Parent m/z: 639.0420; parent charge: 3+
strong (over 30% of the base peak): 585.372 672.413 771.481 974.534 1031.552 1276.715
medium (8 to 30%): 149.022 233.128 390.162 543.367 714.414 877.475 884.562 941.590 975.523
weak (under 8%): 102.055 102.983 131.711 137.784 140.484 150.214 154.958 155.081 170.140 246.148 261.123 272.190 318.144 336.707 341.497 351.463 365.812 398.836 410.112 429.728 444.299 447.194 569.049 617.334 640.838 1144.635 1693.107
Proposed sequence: (tmt)-TLVEVLGPYEPLLSR
Match confidence: very strong
Mods: a TMT 6/10/11-plex tag on the N-terminus; Chemical formula: C86[13C]4H148N19[15N]O25; Precursor mass error: +0.7 ppm; Share of listed intensity explained: 70%; Backbone bonds with an ion: 9 of 14; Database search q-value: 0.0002; Source protein: Reticulophagy regulator 3 (Retreg3, Q9CQV4); Protein positions: 41-55; Taxon: Mus musculus; Observed mass: 1914.104 Da; Residues the ladder does not order: T1-L2, P11-R15
Identified fragments: 585.372 y5, 714.414 y6, 877.475 y7, 974.534 y8, 1031.552 y9, 1144.635 y10, 444.299 b2, 543.367 b3, 672.413 b4, 771.481 b5, 884.562 b6, 941.590 b7, 155.081 internal GP, 233.128 internal PY-CO, 261.123 internal PY, 318.144 internal GPY, 102.055 immonium E

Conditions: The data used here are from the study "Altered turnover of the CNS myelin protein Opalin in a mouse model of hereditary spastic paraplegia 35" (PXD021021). Species of origin: Mus musculus. Conditions of this sample: material: brain myelin; mixed conditions: wild type and FA2H knockout at 6, 13 and 17 months. Digestion of the proteins employed trypsin. The data come from LTQ Orbitrap Velos. The peak lists were processed by MaxQuant, which moves fragments of known charge to their 1+ m/z.